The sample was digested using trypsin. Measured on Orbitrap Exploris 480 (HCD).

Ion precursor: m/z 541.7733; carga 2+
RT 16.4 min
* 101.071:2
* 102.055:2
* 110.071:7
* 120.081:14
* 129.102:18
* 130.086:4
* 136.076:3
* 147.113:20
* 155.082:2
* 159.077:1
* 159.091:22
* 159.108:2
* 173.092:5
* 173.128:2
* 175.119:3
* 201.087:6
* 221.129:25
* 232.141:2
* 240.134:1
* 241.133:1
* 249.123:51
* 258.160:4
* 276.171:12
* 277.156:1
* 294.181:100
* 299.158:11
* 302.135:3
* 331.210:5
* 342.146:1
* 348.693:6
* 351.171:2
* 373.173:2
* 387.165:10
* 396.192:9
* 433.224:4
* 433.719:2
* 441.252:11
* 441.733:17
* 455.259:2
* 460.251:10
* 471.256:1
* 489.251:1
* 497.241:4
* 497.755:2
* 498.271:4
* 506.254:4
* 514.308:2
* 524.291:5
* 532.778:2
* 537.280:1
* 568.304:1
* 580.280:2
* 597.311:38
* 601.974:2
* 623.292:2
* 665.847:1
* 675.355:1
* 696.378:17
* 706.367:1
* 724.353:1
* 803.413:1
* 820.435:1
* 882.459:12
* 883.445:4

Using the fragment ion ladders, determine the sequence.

Precursor m/z 541.7733, charge 2+, neutral mass 1081.532 Da.

In the y series, reading runs from the C-terminus and begins at water plus a proton (19.018):
y1 175.119: +156.101 = R
y2 232.141: +57.022 = G
y3 331.210: +99.069 = V
y4 460.251: +129.041 = E
y5 597.311: +137.060 = H
y6 696.378: +99.067 = V
y7 882.459: +186.081 = W
Going from the last y ion to the whole peptide (MH+): 200.08 = perhaps A + E, or C + P (order unknown)

The b series goes from the N-terminus, and its starting value is a proton (1.007):
b2 201.087: +200.080 = perhaps A + E, or C + P (order unknown)
b3 387.165: +186.078 = W
b5 623.292: +236.127 = perhaps H + V (order unknown)

These steps get as far as <gap 200.080>WVHEVGR, leaving the gaps open.

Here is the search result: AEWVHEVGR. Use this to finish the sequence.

The gap of 200.080 is AE, calculated 200.080.
Whole peptide: calculated 1081.530 Da, measured 1081.532.

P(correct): 99%
Assigned peaks: E immonium 102.055; H immonium 110.071; W immonium 159.091; a2 173.092; y1 175.119; b2 201.087; y2 232.141; y5^2+ 299.158; y3 331.210; y6^2+ 348.693; b3 387.165; y7-NH3^2+ 433.224; y7^2+ 441.733; y4 460.251; y8^2+ 506.254; y5-NH3 580.280; y5 597.311; b5 623.292; y6 696.378; y7 882.459